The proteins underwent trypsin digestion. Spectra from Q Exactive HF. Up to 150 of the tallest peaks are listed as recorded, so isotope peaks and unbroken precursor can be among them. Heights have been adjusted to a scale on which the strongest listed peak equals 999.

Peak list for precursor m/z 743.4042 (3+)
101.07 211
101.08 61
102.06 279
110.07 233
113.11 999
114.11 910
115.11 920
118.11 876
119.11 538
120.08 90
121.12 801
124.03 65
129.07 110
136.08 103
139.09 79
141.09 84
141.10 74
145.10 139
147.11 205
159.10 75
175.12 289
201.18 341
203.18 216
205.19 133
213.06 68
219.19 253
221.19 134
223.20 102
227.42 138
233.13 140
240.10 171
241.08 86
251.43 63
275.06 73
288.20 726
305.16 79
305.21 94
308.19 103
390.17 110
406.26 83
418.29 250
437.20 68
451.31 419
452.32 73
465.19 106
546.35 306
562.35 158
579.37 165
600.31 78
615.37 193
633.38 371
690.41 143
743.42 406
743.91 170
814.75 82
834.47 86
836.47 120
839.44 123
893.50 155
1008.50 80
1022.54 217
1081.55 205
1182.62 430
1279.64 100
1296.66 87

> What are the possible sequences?
(itraq8)-LQSPYEEQLEQQK(itraq8) (99%)

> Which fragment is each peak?
reporter	113.11
reporter	115.11
reporter	114.11
reporter	118.11
reporter	121.12
reporter	119.11
y1	451.31
b3	633.38
b2	546.35
immonium E	102.06
b1	418.29
b6	1022.54
immonium Q	101.07
b3-H2O	615.37
y2	579.37
y2-NH3	562.35
b5	893.50
y3-NH3	690.41
y4	836.47
immonium Y	136.08
b8	1279.64
y1 iso1	452.32

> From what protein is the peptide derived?
Golgi integral membrane protein 4 (A0A8C2NH80), residues 584 to 596; it is shared, with other genes numbering 10.